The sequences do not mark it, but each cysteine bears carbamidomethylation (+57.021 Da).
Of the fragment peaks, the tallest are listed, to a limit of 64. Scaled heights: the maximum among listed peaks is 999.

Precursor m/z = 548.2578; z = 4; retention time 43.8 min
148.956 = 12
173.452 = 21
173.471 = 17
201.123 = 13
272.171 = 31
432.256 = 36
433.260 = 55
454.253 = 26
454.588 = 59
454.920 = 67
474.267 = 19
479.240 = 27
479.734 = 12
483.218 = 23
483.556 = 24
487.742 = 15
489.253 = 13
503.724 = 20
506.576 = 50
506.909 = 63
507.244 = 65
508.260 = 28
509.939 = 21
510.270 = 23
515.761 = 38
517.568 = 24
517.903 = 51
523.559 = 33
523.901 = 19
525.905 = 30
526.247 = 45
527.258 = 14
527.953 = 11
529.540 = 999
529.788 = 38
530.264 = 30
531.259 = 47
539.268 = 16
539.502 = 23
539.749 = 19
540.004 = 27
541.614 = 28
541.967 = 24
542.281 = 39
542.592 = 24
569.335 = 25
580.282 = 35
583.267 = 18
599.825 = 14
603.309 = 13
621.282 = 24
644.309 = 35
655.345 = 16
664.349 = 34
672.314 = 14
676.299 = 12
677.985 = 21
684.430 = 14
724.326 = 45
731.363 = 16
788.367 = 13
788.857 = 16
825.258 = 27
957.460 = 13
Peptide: ASGLNTAQCQEGGHPQEHLR
Assignment confidence: moderate, 80%
Precursor neutral mass: 2189.002 Da
Annotated peaks: {"y9-NH3++": 507.24, "y12++": 724.33, "y9++": 515.76, "y10++": 580.28, "y11++": 644.31, "y5-H2O": 664.35, "y13+++": 525.91, "y16+++": 621.28, "y12+++ M+1": 483.56, "y12+++": 483.22, "y18+++": 677.99, "y15+++": 583.27}

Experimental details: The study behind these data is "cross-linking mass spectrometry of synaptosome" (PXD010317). The material is from Mus musculus. Sample details: run type: fraction series; strain: C57BL/6; material: hippocampus; extract: synaptosome fraction; treatment: DSSO cross-linking; fraction: SCX fraction 18. Protease for the digest: trypsin. Spectra were recorded on LTQ Orbitrap Elite using CID fragmentation.